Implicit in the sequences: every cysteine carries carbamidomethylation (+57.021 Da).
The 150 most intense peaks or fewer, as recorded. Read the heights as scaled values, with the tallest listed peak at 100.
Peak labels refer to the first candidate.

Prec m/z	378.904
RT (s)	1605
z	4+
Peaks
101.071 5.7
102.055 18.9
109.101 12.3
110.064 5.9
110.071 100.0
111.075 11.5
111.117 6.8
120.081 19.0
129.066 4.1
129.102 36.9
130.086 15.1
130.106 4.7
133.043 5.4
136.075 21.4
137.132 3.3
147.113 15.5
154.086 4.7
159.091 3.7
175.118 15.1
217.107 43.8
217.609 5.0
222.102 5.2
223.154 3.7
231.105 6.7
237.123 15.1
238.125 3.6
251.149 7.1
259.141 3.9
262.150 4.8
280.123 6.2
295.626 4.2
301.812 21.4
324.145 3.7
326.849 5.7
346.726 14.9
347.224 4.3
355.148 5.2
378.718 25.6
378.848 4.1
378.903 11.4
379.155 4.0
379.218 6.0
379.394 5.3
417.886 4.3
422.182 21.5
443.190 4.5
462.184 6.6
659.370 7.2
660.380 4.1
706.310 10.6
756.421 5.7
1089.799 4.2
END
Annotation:
- y1 +R, 175.118
- y2 +S, 262.150
- y3 +C, 422.182
- y4 2+ +H, 280.123
- y5 +F, 706.310
- y7 2+ +GC, 462.184
- b2 +HW, 324.145
- b3 2+ +H, 231.105
- b4 2+ +E, 295.626
- b3-H2O, 443.190
- b3-H2O 2+, 222.102
- p 4+, 378.903
- Imm-E, 102.055
- Imm-H, 110.071
- Imm-F, 120.081
- Imm-C(cam), 133.043
- Imm-W, 159.091
- Imm-H M+1, 111.075
- p 4+ M+1, 379.155
Peptide candidates:
1) HWHEGCFHCSR (confident, 99%)
Modifications: only the fixed ones
Elemental formula: C64H85N23O17S2
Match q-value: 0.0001
Protein's organism: Mus musculus
Measured neutral mass: 1511.587 Da
Order taken from the database: H1-W2, G5-C6

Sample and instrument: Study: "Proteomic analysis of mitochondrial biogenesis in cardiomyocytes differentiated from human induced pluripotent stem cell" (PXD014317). The study covers Homo sapiens and Mus musculus. Experimental condition: material: heart; time: neonatal (postnatal day 1); extract: mitochondria-enriched protein extract. The digest was prepared with trypsin. Tandem mass spectra were obtained on Q Exactive.